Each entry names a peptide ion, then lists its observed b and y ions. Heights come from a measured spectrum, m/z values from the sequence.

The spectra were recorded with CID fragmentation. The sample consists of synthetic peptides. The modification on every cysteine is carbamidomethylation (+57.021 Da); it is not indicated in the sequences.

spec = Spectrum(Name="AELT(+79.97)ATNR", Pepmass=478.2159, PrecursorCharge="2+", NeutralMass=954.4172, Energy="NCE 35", MZ=[781.313,755.345,667.270,642.261,566.222,495.185,461.247,442.697,390.210,378.176,321.634,314.171,289.162,231.127,201.087,175.119], height=[6.0,62.0,6.0,43.0,14.0,2.0,42.0,20.0,100.0,88.0,3.0,23.0,23.0,2.0,49.0,11.0], annotation=["b7+","y6+","b6+","y5+","b5+","b4+","y4+","y7++","y3+","y6++","y5++","b3+","y2+","y4++","b2+","y1+"])

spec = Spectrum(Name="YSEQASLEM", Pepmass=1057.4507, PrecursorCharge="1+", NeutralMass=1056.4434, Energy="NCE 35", MZ=[908.400,807.355,779.357,678.313,666.273,579.241,550.254,508.204,380.145], height=[100.0,4.0,66.0,11.0,9.0,19.0,6.0,8.0,5.0], annotation=["b8+","y7+","b7+","y6+","b6+","b5+","y5+","b4+","b3+"])

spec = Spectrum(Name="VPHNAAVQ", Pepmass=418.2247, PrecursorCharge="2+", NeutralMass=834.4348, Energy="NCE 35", MZ=[689.373,590.305,519.267,502.262,368.690,345.190,334.187,317.182,246.145,147.076], height=[100.0,22.0,5.0,2.0,3.0,3.0,2.0,3.0,17.0,42.0], annotation=["b7+","b6+","b5+","y5+","y7++","b7++","b3+","y3+","y2+","y1+"])

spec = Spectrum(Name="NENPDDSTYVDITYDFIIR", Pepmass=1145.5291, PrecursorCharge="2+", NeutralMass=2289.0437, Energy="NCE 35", MZ=[1932.923,1889.771,1835.870,1742.703,1720.843,1627.676,1605.816,1518.784,1464.613,1417.736,1363.565,1254.673,1250.481,1155.604,1135.454,1088.508,1040.578,1036.385,1023.986,966.965,927.493,918.439,873.322,826.446,803.412,772.274,759.896,685.242,663.382,627.840,570.215,548.355,455.188,401.287,358.136], height=[24.0,3.0,3.0,6.0,8.0,4.0,24.0,23.0,9.0,40.0,21.0,70.0,22.0,87.0,9.0,4.0,37.0,14.0,53.0,74.0,100.0,2.0,10.0,36.0,3.0,9.0,2.0,9.0,20.0,55.0,4.0,20.0,1.0,5.0,3.0], annotation=["y16+","b16+","y15+","b15+","y14+","b14+","y13+","y12+","b13+","y11+","b12+","y10+","b11+","y9+","b10+","y18++","y8+","b9+","y17++","y16++","y7+","y15++","b8+","y6+","y13++","b7+","y12++","b6+","y5+","y10++","b5+","y4+","b4+","y3+","b3+"])

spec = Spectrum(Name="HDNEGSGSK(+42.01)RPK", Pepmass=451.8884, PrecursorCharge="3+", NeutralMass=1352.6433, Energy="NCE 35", MZ=[954.391,858.479,801.458,784.286,714.426,697.254,657.404,640.232,608.799,604.276,570.372,555.750,553.200,551.286,496.179,494.265,477.699,429.743,401.233,400.267,392.646,367.136,357.716,349.130,329.206,320.620,285.690,277.104,253.093,248.593,244.166,200.637,184.072], height=[1.0,4.0,13.0,3.0,23.0,14.0,13.0,17.0,100.0,12.0,19.0,35.0,35.0,68.0,38.0,11.0,10.0,82.0,42.0,21.0,2.0,3.0,35.0,16.0,22.0,6.0,3.0,4.0,32.0,10.0,26.0,2.0,3.0], annotation=["b9+","y8+","y7+","b8+","y6+","b7+","y5+","b6+","y11++","b11++","y4+","b10++","b5+","y10++","b4+","y9++","b9++","y8++","y7++","y3+","b8++","b3+","y6++","b7++","y5++","b6++","y4++","b5++","b2+","b4++","y2+","y3++","b3++"])

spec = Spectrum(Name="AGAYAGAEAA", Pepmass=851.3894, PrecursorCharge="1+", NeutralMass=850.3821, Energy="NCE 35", MZ=[780.352,762.342,723.331,691.305,652.294,562.262,491.225,489.230,434.203,418.193,363.166], height=[3.0,100.0,3.0,60.0,5.0,18.0,5.0,8.0,4.0,2.0,1.0], annotation=["y9+","b9+","y8+","b8+","y7+","b7+","b6+","y6+","b5+","y5+","b4+"])